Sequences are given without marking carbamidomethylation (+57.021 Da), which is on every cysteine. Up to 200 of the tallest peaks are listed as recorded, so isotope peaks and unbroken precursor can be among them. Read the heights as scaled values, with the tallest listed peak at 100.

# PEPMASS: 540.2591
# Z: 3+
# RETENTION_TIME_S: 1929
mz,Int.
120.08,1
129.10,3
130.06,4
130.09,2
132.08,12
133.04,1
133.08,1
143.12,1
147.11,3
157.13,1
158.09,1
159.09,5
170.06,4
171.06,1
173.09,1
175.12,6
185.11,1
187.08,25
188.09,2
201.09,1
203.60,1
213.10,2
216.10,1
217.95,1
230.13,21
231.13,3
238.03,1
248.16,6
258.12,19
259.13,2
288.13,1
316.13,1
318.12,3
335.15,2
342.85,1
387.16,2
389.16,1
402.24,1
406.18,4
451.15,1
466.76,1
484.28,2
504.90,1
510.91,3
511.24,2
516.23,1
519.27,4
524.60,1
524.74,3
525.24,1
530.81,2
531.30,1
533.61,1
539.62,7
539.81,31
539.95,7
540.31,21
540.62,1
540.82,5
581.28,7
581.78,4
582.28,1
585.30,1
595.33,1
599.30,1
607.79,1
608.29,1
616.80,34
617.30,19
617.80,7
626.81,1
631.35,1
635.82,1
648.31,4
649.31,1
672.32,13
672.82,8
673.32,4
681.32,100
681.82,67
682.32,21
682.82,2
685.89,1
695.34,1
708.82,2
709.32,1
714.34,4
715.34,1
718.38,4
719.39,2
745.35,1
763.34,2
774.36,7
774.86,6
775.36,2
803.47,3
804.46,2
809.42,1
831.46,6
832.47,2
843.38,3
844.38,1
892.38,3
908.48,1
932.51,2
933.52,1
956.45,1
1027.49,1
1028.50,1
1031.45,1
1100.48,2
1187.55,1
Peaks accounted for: 681.32 y11++, 681.82 y11++ M+1, 616.80 y10++, 682.32 y11++ M+2, 230.13 a2, 617.30 y10++ M+1, 258.12 b2, 672.32 y11-H2O++, 672.82 y11-H2O++ M+1, 774.36 y12++, 581.28 y9++, 617.80 y10++ M+2, 175.12 y1, 774.86 y12++ M+1, 159.09 immonium W, 406.18 y3, 648.31 y5, 581.78 y9++ M+1, 673.32 y11-H2O++ M+2, 519.27 y4, 892.38 y7, 318.12 y2-NH3, 231.13 a2 M+1, 524.74 y8++, 682.82 y11++ M+3, 259.13 b2 M+1, 775.36 y12++ M+2, 763.34 y6, 335.15 y2, 387.16 b3, 1100.48 b9, 516.23 y8-NH3++, 1031.45 y8-NH3, 582.28 y9++ M+2, 608.29 y10-NH3++, 133.04 immonium C(cam), 288.13 int WE-CO, 389.16 y3-NH3, 316.13 int WE, 525.24 y8++ M+1, 649.31 y5 M+1, 607.79 y10-H2O++, 173.09 int EA-CO, 201.09 int EA, 158.09 y1-NH3, 203.60 y3++
What it could be:
#1 AWEALREDEIACR (99%)
Formula: C68H107N21O23S
Monoisotopic mass: 1617.7569 Da
Mass error: -0.9 ppm
Share of listed intensity explained: 66%
Bond coverage: 12 of 12
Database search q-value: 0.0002
Neutral mass: 1617.755 Da
Order not shown by the fragments: none

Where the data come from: Enzymatic digestion was performed using trypsin. The instrument was Orbitrap Exploris 480, and the fragmentation method was HCD.